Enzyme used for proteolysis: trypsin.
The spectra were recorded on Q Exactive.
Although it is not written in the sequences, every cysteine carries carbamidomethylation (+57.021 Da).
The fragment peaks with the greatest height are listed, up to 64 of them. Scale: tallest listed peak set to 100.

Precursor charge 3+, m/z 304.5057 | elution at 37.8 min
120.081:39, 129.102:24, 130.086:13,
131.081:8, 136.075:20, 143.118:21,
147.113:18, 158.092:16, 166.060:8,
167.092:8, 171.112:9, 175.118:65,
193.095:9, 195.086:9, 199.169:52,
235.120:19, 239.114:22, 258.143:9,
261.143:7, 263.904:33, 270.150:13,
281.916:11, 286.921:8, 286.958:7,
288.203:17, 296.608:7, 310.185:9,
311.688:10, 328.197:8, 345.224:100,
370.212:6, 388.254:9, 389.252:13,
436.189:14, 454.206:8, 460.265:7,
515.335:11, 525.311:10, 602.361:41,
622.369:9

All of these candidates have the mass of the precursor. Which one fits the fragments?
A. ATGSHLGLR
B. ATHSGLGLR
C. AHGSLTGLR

Final answer: B, ATHSGLGLR. Matched b and y ions stand at 5 for A, 7 for B and 3 for C.

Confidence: confident
Fragment annotation:
* 158.092 = y1-NH3
* 175.118 = y1
* 258.143 = int(SGL)
* 288.203 = y2
* 328.197 = y3-NH3
* 345.224 = y3
* 370.212 = y7++
* 436.189 = b5-H2O
* 454.206 = b5
* 515.335 = y5
* 602.361 = y6